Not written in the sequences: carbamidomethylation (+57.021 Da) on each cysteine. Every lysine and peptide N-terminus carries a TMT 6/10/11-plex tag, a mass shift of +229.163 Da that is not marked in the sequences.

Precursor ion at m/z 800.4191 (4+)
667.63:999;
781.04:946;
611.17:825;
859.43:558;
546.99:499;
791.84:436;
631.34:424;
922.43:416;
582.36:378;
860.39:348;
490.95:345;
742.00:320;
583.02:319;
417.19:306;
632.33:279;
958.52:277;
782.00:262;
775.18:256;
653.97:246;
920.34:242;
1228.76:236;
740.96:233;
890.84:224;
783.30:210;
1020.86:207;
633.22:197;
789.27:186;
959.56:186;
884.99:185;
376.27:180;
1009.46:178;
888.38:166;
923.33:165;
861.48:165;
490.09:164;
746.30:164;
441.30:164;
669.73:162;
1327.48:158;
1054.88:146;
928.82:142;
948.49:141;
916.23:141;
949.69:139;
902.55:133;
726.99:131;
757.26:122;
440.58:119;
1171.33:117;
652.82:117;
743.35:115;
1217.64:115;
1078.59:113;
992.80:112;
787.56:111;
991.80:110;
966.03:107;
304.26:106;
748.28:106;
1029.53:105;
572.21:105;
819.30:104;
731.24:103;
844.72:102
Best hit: DLVHDAVLAGIFNDEGSGSNVDITIIER (very strong)
Modifications: only the fixed ones | Formula: C136[13C]4H225N36[15N]O48 | Mass error: +2.1 ppm | Share of listed intensity explained: 38% | Bond coverage: 13 of 27 | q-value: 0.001 | Species: Paratrimastix pyriformis | Neutral mass: 3197.647 Da
Annotation: 304.26 y2+; 417.19 y3+; 546.99 b8++; 582.36 b9++; 611.17 b10++; 631.34 y5+; 667.63 b11++; 740.96 b12++; 859.43 y7+; 860.39 y7+ isotope; 920.34 b15++; 948.49 b16++; 958.52 y8+; 959.56 y8+ isotope; 1020.86 b18++

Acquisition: Origin (species): Paratrimastix pyriformis. Conditions of this sample: material: cells; tmt channels: differential centrifugation subcellular fractions (LOPIT). Proteolytic enzyme: trypsin. Tandem mass spectra were obtained on Orbitrap Fusion by means of CID fragmentation. Fragment tolerance: 0.5 m/z.